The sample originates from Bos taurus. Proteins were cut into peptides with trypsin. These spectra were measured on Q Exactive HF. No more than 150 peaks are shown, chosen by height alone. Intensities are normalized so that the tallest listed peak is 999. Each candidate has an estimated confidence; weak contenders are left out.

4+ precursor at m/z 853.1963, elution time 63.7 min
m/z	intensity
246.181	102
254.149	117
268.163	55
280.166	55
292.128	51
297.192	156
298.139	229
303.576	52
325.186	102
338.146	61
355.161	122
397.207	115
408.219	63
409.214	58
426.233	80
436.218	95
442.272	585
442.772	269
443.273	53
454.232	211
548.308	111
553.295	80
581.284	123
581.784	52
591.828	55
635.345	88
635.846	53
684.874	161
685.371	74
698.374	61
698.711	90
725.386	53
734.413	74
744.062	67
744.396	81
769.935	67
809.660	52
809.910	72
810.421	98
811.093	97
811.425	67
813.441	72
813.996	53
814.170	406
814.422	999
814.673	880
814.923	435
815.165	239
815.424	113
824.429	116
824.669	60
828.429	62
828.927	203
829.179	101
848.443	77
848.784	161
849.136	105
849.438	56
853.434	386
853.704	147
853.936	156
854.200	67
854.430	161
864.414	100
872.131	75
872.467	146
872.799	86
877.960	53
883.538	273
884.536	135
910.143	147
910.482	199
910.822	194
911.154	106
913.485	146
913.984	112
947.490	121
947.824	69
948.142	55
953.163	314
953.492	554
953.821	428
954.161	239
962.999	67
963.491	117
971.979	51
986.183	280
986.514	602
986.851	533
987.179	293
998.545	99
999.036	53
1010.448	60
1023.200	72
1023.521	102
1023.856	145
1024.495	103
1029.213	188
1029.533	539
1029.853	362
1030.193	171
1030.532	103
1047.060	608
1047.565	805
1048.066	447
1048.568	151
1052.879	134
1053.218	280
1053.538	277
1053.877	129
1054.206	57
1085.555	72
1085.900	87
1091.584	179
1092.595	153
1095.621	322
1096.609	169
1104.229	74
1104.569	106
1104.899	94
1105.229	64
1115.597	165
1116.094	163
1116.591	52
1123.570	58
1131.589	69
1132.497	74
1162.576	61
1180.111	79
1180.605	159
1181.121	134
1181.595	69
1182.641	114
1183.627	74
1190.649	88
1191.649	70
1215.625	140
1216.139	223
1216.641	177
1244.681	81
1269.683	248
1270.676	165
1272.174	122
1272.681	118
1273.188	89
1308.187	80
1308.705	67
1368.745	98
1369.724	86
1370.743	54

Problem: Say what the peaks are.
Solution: 814.422 is y32++++ M+1, 814.673 is y32++++ M+2, 1047.565 is y21++ M+1, 1047.060 is y21++, 986.514 is y29+++ M+1, 442.272 is y8++, 953.492 is y28+++ M+1, 986.851 is y29+++ M+2, 1048.066 is y21++ M+2, 814.923 is y32++++ M+3, 953.821 is y28+++ M+2, 814.170 is y32++++, 1095.621 is y10, 953.163 is y28+++, 987.179 is y29+++ M+3, 1053.218 is y31+++ M+1, 986.183 is y29+++, 883.538 is y8, 442.772 is y8++ M+1, 1269.683 is y12, 954.161 is y28+++ M+3, 298.139 is PAE internal, 454.232 is b5, 910.482 is y27+++ M+1, 910.822 is y27+++ M+2, 1029.213 is y30+++, 1115.597 is y22++, 1270.676 is y12 M+1, 1116.094 is y22++ M+1, 684.874 is y13++, 848.784 is y25+++ M+1, 1180.605 is b12, 297.192 is a4, 1048.568 is y21++ M+3, 910.143 is y27+++, 913.485 is y18++, 872.467 is y26+++ M+1, 1215.625 is y24++, 884.536 is y8 M+1, 1052.879 is y31+++, 355.161 is GPAE internal, 1272.174 is y25++, 1272.681 is y25++ M+1, 254.149 is b3, 963.491 is b10-NH3, 397.207 is PAEV internal, 1182.641 is y11, 913.984 is y18++ M+1, 548.308 is y10++, 911.154 is y27+++ M+3, 1104.569 is y33+++ M+1, 246.181 is y2, 325.186 is b4, 998.545 is y9, 1368.745 is y13, 436.218 is b5-H2O, 1104.899 is y33+++ M+2, 698.711 is y21+++ M+1, 1273.188 is y25++ M+2, 635.345 is y12++, 872.799 is y26+++ M+2, 744.396 is y22+++ M+1, 426.233 is a5, 553.295 is b6, 1180.111 is y23++, 848.443 is y25+++, 872.131 is y26+++, 734.413 is y14++, 685.371 is y13++ M+1, 1104.229 is y33+++, 813.441 is y16++, 744.062 is y22+++, 769.935 is y15++, 1105.229 is y33+++ M+3, 828.429 is b17++, 338.146 is AEH internal, 1162.576 is b12-H2O, 698.374 is y21+++, 268.163 is PAV internal, 591.828 is y11++, 443.273 is y8++ M+2, 877.960 is y17++, 635.846 is y12++ M+1, 1116.591 is y22++ M+2, 971.979 is b20++

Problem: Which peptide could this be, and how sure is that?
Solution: VGPAEVENALAEHPAVAESAVVSSPDPVRGEVVK - confident